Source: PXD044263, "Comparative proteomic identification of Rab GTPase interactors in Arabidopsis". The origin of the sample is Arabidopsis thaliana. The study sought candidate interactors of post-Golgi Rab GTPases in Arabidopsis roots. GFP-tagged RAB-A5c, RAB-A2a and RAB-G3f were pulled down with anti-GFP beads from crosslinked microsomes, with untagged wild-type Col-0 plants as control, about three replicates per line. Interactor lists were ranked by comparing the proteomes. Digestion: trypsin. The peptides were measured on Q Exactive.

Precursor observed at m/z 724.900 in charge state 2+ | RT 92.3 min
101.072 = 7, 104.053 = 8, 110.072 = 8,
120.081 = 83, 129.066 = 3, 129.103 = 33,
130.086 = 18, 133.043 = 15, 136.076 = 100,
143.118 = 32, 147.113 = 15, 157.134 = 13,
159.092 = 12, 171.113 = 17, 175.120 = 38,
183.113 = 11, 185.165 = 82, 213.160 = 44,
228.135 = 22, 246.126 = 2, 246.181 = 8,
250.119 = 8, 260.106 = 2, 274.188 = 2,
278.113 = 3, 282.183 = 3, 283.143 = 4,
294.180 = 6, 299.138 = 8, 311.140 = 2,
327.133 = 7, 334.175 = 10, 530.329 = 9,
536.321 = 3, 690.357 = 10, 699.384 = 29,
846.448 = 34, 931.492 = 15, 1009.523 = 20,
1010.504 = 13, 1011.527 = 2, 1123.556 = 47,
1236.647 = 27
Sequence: LVINYFYTFLR, probability 99%
Modified residues: none
Elemental formula: C73H105N15O16
Explained intensity: 66%
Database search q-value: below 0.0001
Observed mass: 1447.785 Da
Residues whose order the peaks leave open: L1-V2, T8-L10
Interpreted peaks:
101.072 = 7 "unknown", 104.053 = 8 "unknown", 110.072 = 8 "unknown",
120.081 = 83 "imm(F)", 129.066 = 3 "unknown", 129.103 = 33 "unknown",
130.086 = 18 "unknown", 133.043 = 15 "unknown", 136.076 = 100 "imm(Y)",
143.118 = 32 "unknown", 147.113 = 15 "unknown", 157.134 = 13 "unknown",
159.092 = 12 "unknown", 171.113 = 17 "unknown", 175.120 = 38 "y1",
183.113 = 11 "unknown", 185.165 = 82 "a2", 213.160 = 44 "b2",
228.135 = 22 "internal-IN", 246.126 = 2 "unknown", 246.181 = 8 "unknown",
250.119 = 8 "internal-NY-CO", 260.106 = 2 "unknown", 274.188 = 2 "unknown",
278.113 = 3 "internal-NY", 282.183 = 3 "unknown", 283.143 = 4 "internal-YF-CO",
294.180 = 6 "unknown", 299.138 = 8 "unknown", 311.140 = 2 "internal-YF",
327.133 = 7 "unknown", 334.175 = 10 "unknown", 530.329 = 9 "unknown",
536.321 = 3 "y4", 690.357 = 10 "unknown", 699.384 = 29 "y5",
846.448 = 34 "y6", 931.492 = 15 "unknown", 1009.523 = 20 "y7",
1010.504 = 13 "unknown", 1011.527 = 2 "unknown", 1123.556 = 47 "y8",
1236.647 = 27 "y9"